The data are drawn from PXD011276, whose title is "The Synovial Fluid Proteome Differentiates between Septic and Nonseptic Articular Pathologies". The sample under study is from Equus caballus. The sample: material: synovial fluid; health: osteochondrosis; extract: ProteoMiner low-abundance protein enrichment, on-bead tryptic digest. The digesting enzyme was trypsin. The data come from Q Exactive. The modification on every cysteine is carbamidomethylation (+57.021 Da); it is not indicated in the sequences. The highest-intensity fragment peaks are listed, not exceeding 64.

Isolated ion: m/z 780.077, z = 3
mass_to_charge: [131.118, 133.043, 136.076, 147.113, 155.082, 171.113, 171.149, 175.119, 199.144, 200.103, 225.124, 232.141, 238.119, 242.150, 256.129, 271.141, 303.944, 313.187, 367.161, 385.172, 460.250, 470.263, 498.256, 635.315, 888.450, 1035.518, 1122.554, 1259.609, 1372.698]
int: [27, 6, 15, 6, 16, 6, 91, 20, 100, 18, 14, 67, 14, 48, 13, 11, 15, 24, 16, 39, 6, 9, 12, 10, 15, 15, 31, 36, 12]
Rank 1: VVLQAAPGTEIHSFTQAQLDGR (prob. 90%)
Modifications: none
Theoretical neutral mass: 2337.2077 Da
Intensity explained: 84%
Protein: Chondroitin sulfate proteoglycan 4 (CSPG4, F6T201)
Position in protein: 1526-1547
Neutral mass: 2337.209 Da
Assignments: 155.082 -> internal PG, 171.149 -> a2, 175.119 -> y1, 199.144 -> b2, 200.103 -> internal QA, 232.141 -> y2, 238.119 -> internal PGT-H2O, 242.150 -> internal LQ, 256.129 -> internal PGT, 271.141 -> internal QAA, 313.187 -> internal LQA, 385.172 -> internal PGTE, 460.250 -> y4, 498.256 -> internal PGTEI, 635.315 -> internal PGTEIH, 888.450 -> y8, 1035.518 -> y9, 1122.554 -> y10, 1259.609 -> y11, 1372.698 -> y12